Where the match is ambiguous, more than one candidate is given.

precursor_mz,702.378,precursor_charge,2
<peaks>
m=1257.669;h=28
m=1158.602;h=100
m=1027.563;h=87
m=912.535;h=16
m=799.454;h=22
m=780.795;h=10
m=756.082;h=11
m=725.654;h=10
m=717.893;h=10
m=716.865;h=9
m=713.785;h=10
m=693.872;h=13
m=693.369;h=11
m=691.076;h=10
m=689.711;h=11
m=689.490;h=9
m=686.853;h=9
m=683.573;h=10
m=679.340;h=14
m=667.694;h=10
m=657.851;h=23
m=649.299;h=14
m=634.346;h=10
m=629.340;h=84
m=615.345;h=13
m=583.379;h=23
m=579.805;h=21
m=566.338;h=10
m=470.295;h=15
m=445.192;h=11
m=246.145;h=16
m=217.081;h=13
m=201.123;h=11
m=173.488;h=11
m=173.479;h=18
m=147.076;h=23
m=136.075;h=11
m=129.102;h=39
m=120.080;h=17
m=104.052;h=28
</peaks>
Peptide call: KLLDISELDMVGA - 99%
Molecular formula: C61H106N14O21S
Calculated monoisotopic mass: 1402.7378 Da
Cleavages seen: 8 of 12
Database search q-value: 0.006
Protein's organism: Homo sapiens
Observed mass: 1402.741 Da
Residues whose order the peaks leave open: K1-D4, S6-E7
Peaks accounted for: 104.052 = immonium M; 147.076 = y2; 201.123 = internal-IS; 217.081 = internal-SE; 246.145 = y3; 445.192 = internal-DISE; 470.295 = b4; 579.805 = b10^2; 583.379 = b5; 629.340 = b11^2; 657.851 = b12^2; 693.369 = parent-H2O^2; 693.872 = parent-H2O^2 M+1; 799.454 = b7; 912.535 = b8; 1027.563 = b9; 1158.602 = b10; 1257.669 = b11

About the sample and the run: In terms of species, the sample is from Homo sapiens. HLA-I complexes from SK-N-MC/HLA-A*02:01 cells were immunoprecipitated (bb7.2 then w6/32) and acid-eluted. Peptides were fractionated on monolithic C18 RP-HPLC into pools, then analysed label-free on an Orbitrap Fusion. The sample: run type: fraction series; strain: SK-N-MC expressing HLA-A*02:01; material: cells; health: Ewing sarcoma; treatment: interferon gamma; dose: 100 IU/mL; time: 24 h; extract: HLA class I peptides (bb7.2 immunoprecipitation); fraction: 1. Which protease was used? None; the peptides were measured undigested. Measured on Orbitrap Fusion (HCD).